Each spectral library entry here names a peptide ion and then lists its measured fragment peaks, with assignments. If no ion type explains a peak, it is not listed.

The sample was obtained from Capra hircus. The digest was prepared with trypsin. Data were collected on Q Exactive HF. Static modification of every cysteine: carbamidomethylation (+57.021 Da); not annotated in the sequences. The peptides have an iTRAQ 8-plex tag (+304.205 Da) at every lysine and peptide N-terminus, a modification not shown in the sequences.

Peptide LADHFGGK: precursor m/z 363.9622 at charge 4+
110.071 | 100.0 [imm. H]
305.208 | 9.7 [whole tag]
324.130 | 21.5 [internal ADH]
371.212 | 13.6 [b4^2]
418.292 | 14.6 [b1]
473.253 | 4.4 [b6^2]
489.329 | 5.6 [b2]
565.358 | 12.7 [y3]
604.356 | 44.4 [b3]
712.428 | 7.4 [y4]
741.417 | 5.5 [b4]
Certainty: highly likely

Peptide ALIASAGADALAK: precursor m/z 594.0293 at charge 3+
305.209 | 13.9 [whole tag]
376.247 | 62.7 [b1]
451.315 | 100.0 [y1]
489.332 | 83.8 [b2]
522.351 | 73.1 [y2]
602.413 | 59.1 [b3]
635.439 | 28.1 [y3]
673.454 | 41.0 [b4]
742.472 | 37.1 [b5-H2O]
760.484 | 25.6 [b5]
888.536 | 15.7 [b7]
1074.610 | 13.2 [b9]
Certainty: almost certain

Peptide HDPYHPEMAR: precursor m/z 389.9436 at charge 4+
110.071 | 100.0 [imm. H]
136.076 | 3.7 [imm. Y]
175.119 | 7.5 [y1]
199.108 | 3.2 [internal PE-CO]
221.637 | 7.3 [b1^2]
227.103 | 5.9 [internal PE]
279.153 | 5.5 [b2^2]
377.199 | 7.5 [y3]
442.268 | 3.3 [b1]
506.238 | 8.0 [y4]
557.295 | 5.6 [b2]
603.294 | 21.6 [y5]
740.346 | 5.3 [y6]
Certainty: almost certain